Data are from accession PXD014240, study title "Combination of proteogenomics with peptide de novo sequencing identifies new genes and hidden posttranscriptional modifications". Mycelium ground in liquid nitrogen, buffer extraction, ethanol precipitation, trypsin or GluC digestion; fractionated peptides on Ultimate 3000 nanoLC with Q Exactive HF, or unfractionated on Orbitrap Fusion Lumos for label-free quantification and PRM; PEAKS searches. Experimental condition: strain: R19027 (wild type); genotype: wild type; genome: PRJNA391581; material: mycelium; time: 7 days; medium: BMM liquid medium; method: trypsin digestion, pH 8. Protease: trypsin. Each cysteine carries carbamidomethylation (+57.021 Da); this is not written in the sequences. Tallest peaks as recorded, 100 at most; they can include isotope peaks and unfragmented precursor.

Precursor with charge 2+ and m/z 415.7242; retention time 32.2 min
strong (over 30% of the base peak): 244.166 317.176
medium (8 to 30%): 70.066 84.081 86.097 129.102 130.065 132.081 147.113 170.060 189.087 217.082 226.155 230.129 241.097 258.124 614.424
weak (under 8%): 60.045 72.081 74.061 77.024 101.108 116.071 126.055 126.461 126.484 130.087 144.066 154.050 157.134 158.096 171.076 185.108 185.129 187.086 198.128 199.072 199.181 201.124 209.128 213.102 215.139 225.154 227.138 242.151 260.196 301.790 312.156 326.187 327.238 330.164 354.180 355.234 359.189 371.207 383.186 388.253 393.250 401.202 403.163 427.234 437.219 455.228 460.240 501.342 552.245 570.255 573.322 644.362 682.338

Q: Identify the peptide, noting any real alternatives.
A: ESIAWPK
Estimated confidence: probable

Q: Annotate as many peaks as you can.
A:
60.045: Imm-S
70.066: Imm-P
84.081: Imm-K-NH3
86.097: Imm-L/I
101.108: Imm-K
129.102: y1-H2O
130.087: y1-NH3
147.113: y1
189.087: a2
199.072: b2-H2O
217.082: b2
226.155: y2-H2O
227.138: y2-NH3
244.166: y2
312.156: b3-H2O
330.164: b3
371.207: int. IAW
383.186: b4-H2O
401.202: b4

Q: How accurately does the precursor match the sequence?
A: m/z (calc) = 415.7240; error = +0.5 ppm.

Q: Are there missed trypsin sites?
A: Zero missed sites.

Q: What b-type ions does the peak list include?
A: b2, b3 and b4.